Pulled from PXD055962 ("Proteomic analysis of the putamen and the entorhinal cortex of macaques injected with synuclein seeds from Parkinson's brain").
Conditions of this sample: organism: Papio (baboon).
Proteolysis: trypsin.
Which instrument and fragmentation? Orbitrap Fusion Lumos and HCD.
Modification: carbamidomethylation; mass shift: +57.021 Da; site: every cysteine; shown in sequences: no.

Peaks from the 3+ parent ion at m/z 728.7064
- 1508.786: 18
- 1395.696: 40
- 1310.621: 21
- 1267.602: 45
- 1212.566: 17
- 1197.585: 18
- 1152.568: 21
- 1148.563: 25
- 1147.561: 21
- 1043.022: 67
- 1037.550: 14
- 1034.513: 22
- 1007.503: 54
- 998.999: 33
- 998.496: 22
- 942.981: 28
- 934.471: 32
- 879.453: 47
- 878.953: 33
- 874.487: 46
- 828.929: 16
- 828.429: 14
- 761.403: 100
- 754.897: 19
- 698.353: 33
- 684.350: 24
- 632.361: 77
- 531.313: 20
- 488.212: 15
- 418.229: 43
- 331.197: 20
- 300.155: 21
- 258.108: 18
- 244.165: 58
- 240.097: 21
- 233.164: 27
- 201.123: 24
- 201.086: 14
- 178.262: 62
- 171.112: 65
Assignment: VAEQTFIKDDYLETISSPK [99%]
Elemental formula: C98H154N22O34 | Calculated monoisotopic mass: 2183.0998 Da | Mass error: -1.1 ppm | Matched intensity: 88% | Bonds covered: 17 of 18 | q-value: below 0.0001 | Stretches of unproven order: P18-K19
Identified fragments: 244.165 [y2], 331.197 [y3], 418.229 [y4], 531.313 [y5], 632.361 [y6], 761.403 [y7], 874.487 [y8], 1037.550 [y9], 1152.568 [y10], 1267.602 [y11], 1395.696 [y12], 698.353 [y12^2], 1508.786 [y13], 754.897 [y13^2], 828.429 [y14^2], 878.953 [y15^2], 942.981 [y16^2], 1007.503 [y17^2], 1043.022 [y18^2], 171.112 [b2], 300.155 [b3], 1147.561 [b10], 1310.621 [b11], 934.471 [y16-NH3^2], 998.496 [y17-H2O^2], 998.999 [y17-NH3^2], 1034.513 [y18-NH3^2], 201.086 [internal-AE], 201.123 [internal-IS], 240.097 [internal-EQ-H2O], 258.108 [internal-EQ], 828.929 [y14^2 M+1], 879.453 [y15^2 M+1], 1148.563 [b10 M+1]